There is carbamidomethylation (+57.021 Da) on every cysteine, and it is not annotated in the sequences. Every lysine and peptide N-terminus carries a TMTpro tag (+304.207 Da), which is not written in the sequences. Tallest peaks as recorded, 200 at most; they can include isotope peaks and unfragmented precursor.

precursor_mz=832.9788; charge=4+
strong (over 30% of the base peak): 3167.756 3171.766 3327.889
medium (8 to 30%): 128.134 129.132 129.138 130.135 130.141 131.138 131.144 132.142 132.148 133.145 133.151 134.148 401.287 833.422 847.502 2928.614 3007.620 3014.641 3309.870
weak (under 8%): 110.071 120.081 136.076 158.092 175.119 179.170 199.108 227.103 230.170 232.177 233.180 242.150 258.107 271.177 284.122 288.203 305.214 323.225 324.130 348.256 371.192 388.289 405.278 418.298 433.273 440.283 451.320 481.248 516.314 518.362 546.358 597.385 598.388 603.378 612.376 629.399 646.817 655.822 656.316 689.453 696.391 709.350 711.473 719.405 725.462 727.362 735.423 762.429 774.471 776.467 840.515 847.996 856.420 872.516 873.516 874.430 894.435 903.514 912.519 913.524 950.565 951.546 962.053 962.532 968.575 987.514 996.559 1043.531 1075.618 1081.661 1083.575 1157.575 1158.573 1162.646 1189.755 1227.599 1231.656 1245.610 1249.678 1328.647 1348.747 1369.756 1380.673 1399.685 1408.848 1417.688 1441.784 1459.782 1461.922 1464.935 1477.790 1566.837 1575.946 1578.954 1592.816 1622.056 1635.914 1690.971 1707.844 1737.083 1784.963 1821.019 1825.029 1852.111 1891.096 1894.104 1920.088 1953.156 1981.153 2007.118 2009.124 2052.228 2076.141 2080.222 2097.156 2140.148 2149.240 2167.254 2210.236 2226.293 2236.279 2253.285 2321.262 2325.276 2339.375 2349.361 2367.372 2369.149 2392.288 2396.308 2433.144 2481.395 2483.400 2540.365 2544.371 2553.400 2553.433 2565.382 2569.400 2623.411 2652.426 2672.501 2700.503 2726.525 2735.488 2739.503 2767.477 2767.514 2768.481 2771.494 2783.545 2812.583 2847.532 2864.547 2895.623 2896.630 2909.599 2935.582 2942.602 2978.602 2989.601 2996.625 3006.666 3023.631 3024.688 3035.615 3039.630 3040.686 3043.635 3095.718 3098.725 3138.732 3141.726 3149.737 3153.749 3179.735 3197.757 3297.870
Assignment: QLGPGKKN[+0.9840]DEVSSLDAFLDLIR
Conf.: firm, 99%
Mods: deamidation on N8 | Formula: C130[13C]21H249N31[15N]6O45 | Calculated monoisotopic mass: 3327.8860 Da | Mass error: +0.0 ppm | Explained intensity: 45% | Bond coverage: 19 of 21 | Measured neutral mass: 3327.886 Da | Stretches of unproven order: P4-K6
Interpreted peaks: 131.138 reporter; 132.142 reporter; 128.134 reporter; 133.145 reporter; 130.141 reporter; 130.135 reporter; 129.138 reporter; 131.144 reporter; 132.148 reporter; 133.151 reporter; 134.148 reporter; 129.132 reporter; 847.502 y7; 2928.614 b19; 401.287 y3; 1852.111 b9; 1249.678 y11; 1477.790 y13; 1981.153 b10; 175.119 y1; 2783.545 y20; 2553.433 b16; 962.532 y8; 2080.222 b11; 120.081 imm. F; 433.273 b1; 2726.525 y19; 1592.816 y14; 1737.083 b8; 2896.630 y21; 1348.747 y12; 546.358 b2; 2700.503 b17; 603.378 b3; 305.214 whole tag; 2167.254 b12; 3024.688 b20-NH3; 1162.646 y10; 1075.618 y9; 776.467 y6; 2236.279 b13-H2O; 1459.782 y13-H2O; 516.314 y4; 629.399 y5; 2367.372 b14; 2052.228 a11; 1707.844 y15; 2140.148 y16; 1189.755 b6; 2339.375 a14; 2149.240 b12-H2O; 1622.056 b7; 405.278 a1; 2672.501 a17; 518.362 a2; 2349.361 b14-H2O; 158.092 y1-NH3; 612.376 y5-NH3; 271.177 y2-NH3; 288.203 y2; 1953.156 a10

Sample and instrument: In terms of species, the sample is from Rattus norvegicus. Recorded for this sample: material: hippocampus; time: aged (70 weeks old at start); tmt mix: ethanol gavage and water gavage rats; fraction: 11. Proteolytic enzyme: trypsin. Measurements were performed with Q Exactive HF as the instrument.